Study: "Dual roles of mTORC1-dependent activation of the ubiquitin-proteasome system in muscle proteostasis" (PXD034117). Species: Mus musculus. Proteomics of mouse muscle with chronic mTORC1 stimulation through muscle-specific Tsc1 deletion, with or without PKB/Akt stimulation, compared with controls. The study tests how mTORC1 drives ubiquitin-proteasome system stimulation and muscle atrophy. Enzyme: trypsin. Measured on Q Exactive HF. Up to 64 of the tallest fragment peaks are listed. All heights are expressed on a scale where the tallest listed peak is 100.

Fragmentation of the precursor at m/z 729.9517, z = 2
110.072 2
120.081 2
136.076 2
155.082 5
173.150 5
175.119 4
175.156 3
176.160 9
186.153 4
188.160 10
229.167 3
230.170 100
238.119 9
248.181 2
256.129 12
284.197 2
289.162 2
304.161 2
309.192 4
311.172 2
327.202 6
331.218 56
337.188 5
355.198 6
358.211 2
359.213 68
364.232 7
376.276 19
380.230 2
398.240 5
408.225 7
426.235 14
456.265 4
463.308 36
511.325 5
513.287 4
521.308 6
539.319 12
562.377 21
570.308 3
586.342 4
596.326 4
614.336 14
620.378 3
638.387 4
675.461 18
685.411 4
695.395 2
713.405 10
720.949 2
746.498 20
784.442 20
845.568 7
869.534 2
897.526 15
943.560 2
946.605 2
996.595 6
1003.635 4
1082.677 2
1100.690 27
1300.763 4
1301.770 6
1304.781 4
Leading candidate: [+229.1629]-EPGTVALVSK[+229.1629]
Confidence: 0.99
Modified residues: a TMT 6/10/11-plex tag on the N-terminus and a TMT 6/10/11-plex tag on K10
Monoisotopic mass: 1457.8859 Da
Mass error: +2.0 ppm
Matched intensity: 80%
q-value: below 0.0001
From protein: GrpE protein homolog 1, mitochondrial (Grpel1, Q99LP6)
Position in protein: 187-196
Organism: Mus musculus
Precursor neutral mass: 1457.889 Da
Peak identities: internal PG = 155.08 | cleaved tag = 230.17 | internal PGT-H2O = 238.12 | internal PGT = 256.13 | internal VAL = 284.20 | a1 = 331.22 | internal PGTV = 355.20 | b1 = 359.21 | y1 = 376.28 | internal PGTVA = 426.24 | b2 = 456.27 | y2 = 463.31 | b3 = 513.29 | internal PGTVAL = 539.32 | y3 = 562.38 | a4 = 586.34 | b4-H2O = 596.33 | b4 = 614.34 | y4 = 675.46 | a5 = 685.41 | b5-H2O = 695.40 | b5 = 713.41 | prec-H2O++ = 720.95 | y5 = 746.50 | b6 = 784.44 | y6 = 845.57 | a7 = 869.53 | b7 = 897.53 | b8 = 996.60 | y8 = 1003.64 | y9-H2O = 1082.68 | y9 = 1100.69